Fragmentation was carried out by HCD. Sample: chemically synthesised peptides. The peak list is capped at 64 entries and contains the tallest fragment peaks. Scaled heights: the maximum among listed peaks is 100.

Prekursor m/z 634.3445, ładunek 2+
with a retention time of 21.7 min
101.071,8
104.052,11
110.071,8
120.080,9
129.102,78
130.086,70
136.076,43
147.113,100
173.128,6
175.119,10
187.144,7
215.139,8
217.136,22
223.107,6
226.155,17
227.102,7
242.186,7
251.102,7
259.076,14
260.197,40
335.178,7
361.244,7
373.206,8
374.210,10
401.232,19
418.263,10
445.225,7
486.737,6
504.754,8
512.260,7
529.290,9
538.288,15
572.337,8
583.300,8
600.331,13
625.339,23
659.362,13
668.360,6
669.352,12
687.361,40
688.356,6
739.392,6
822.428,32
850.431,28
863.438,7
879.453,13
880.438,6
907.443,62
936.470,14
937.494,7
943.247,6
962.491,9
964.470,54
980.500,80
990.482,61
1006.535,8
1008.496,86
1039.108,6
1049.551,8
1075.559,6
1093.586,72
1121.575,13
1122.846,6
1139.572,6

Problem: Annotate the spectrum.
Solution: {"imm Q": 101.071, "imm M": 104.052, "y1-H2O": 129.102, "y1-NH3": 130.086, "imm Y": 136.076, "y1": 147.113, "int(TI-CO)": 187.144, "int(TI)": 215.139, "a2": 217.136, "int(SY-CO)": 223.107, "y2-H2O": 242.186, "int(SY)": 251.102, "y2": 260.197, "b6-H2O++": 335.178, "y3": 361.244, "b3": 401.232, "y4": 418.263, "b8-H2O++": 445.225, "b9++": 504.754, "b4-NH3": 512.260, "b4": 529.290, "a5": 572.337, "b5-NH3": 583.300, "b5": 600.331, "precursor-H2O++": 625.339, "a6": 659.362, "y6": 668.360, "b6-H2O": 669.352, "b6": 687.361, "y7": 739.392, "a7": 822.428, "b7": 850.431, "a8": 879.453, "b8": 907.443, "a9": 980.500, "b9-H2O": 990.482, "y9-NH3": 1006.535, "b9": 1008.496, "a10": 1093.586, "b10": 1121.575}

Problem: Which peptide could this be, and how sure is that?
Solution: MLRQASYGTIK
ID confidence: 0.99

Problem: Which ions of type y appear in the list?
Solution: y1, y2, y3, y4, y6 and y7.

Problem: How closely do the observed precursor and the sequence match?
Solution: The calculated m/z equals 634.3450; accordingly, the error equals -0.8 ppm.

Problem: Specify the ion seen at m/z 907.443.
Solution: m/z 907.443: b8, the first 8 residues (MLRQASYG), charge 1+.